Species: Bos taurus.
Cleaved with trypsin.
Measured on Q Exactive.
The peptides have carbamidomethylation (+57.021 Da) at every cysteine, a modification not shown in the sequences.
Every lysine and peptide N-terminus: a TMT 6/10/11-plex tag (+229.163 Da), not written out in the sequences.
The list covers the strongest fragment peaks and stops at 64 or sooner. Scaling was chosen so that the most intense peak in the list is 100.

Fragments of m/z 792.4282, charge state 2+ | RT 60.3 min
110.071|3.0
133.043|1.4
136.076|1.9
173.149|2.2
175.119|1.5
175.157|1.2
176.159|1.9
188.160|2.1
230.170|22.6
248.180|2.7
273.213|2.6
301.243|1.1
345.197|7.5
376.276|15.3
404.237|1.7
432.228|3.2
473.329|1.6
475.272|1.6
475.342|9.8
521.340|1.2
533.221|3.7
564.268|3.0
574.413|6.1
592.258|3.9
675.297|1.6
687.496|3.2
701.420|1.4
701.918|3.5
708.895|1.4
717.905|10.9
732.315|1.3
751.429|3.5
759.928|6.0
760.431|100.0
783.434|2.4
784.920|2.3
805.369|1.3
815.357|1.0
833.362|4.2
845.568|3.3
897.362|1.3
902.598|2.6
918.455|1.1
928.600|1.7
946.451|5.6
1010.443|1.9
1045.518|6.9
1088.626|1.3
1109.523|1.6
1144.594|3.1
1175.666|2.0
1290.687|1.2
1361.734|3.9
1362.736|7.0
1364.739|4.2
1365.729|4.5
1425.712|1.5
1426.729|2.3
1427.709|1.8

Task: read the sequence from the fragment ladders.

Neutral precursor mass: 1582.842 Da, from m/z 792.4282 at charge 2+.

y series, read from the C-terminus, starting from water plus a proton (19.018):
y1 376.276: +357.258 = K(+229.16)
y2 475.342: +99.066 = V
y3 574.413: +99.071 = V
y4 687.496: +113.083 = L/I
y6 845.568: +158.072 = possibly A + S, or G + T
Taking the last y ion from MH+ leaves 738.28 = a gap that this step does not resolve

Series: b; read from: N-terminus; start: a proton (1.007):
b1 345.197: +344.190 = D with the terminal +229.16
b2 432.228: +87.031 = S
b3 592.258: +160.030 = C(+57.02)
b 897.362: +305.104 = a gap that this step does not resolve
b 1010.443: +113.081 = L/I
b 1109.523: +99.080 = V
Interval from the last b ion to the full peptide (MH+ less H2O): 456.32 = possibly K(+229.16) + V

Joining the ladders at b 592.258 and y 845.568: 147.03 = M(+15.99)

What the steps support is DSCM[+15.9949]{158.072}LVVK; they leave the rest open. Mass does not tell L from I, so L stands for either.

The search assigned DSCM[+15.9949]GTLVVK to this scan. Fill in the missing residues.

158.072 Da is GT, whose residues add up to 158.069.
Total: 1582.846 Da calculated, 1582.842 Da from the precursor.

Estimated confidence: high
Annotated peaks:
* 760.431 = p-CH4SO++
* 230.170 = tag ion
* 376.276 = y1
* 475.342 = y2
* 345.197 = b1
* 1045.518 = b8-CH4SO
* 574.413 = y3
* 946.451 = b7-CH4SO
* 833.362 = b6-CH4SO
* 592.258 = b3
* 845.568 = y6
* 432.228 = b2
* 687.496 = y4
* 564.268 = a3
* 1175.666 = y9-CH4SO
* 1010.443 = b7
* 404.237 = a2
* 928.600 = y7-CH4SO
* 675.297 = b4-CH4SO
* 1109.523 = b8
* 133.043 = imm(C(cam))
* 732.315 = b5-CH4SO
* 897.362 = b6
* 1088.626 = y8-CH4SO